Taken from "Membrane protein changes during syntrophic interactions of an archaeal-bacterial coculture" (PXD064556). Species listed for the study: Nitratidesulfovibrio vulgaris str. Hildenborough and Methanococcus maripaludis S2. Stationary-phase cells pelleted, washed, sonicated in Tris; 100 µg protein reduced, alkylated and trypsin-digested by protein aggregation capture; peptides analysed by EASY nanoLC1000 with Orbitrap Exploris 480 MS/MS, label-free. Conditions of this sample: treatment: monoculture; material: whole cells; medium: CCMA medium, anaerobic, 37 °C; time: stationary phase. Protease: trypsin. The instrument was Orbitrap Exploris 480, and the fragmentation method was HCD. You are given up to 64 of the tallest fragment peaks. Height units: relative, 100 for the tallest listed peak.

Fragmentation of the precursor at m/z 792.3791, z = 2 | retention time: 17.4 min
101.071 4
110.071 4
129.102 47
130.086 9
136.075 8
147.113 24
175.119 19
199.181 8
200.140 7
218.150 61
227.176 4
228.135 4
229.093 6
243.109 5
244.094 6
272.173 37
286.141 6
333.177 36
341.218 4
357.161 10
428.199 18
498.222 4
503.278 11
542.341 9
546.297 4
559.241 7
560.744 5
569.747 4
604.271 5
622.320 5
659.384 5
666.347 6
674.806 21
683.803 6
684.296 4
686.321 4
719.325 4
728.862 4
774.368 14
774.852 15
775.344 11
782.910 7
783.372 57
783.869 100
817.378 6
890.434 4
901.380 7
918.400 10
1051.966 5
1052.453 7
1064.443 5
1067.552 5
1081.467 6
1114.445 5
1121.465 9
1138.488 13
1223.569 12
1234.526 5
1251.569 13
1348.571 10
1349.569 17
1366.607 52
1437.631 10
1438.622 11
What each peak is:
- y1 +K, 147.113
- y2 +A, 218.150
- y3 +D, 333.177
- y5 +GI, 503.278
- y6 +Y, 666.347
- b2 +QN, 243.109
- b7, 918.400
- b8 +Y, 1081.467
- b9 +G, 1138.488
- b9^2+, 569.747
- b10 +I, 1251.569
- b11 +D, 1366.607
- b11^2+, 683.803
- b12 +A, 1437.631
- b12^2+, 719.325
- y1-H2O, 129.102
- y1-NH3, 130.086
- y2-H2O, 200.140
- b7-NH3, 901.380
- b8-NH3, 1064.443
- b9-NH3, 1121.465
- b9-H2O^2+, 560.744
- b10-NH3, 1234.526
- b11-H2O, 1348.571
- b11-NH3, 1349.569
- b11-H2O^2+, 674.806
- a1, 101.071
- precursor-H2O^2+, 783.372
- precursor-NH3^2+, 783.869
- internal NE, 244.094
- internal GID, 286.141
- immonium Y, 136.075
Possible identities:
- QNEFRNEYGIDAK (near certain)
Monoisotopic mass: 1582.7376 Da | Explained intensity: 69% | Backbone bonds with an ion: 7 of 12 | From protein: Shedu protein SduA C-terminal domain-containing protein (MMP0754, Q6LZ75) | Protein positions: 362-374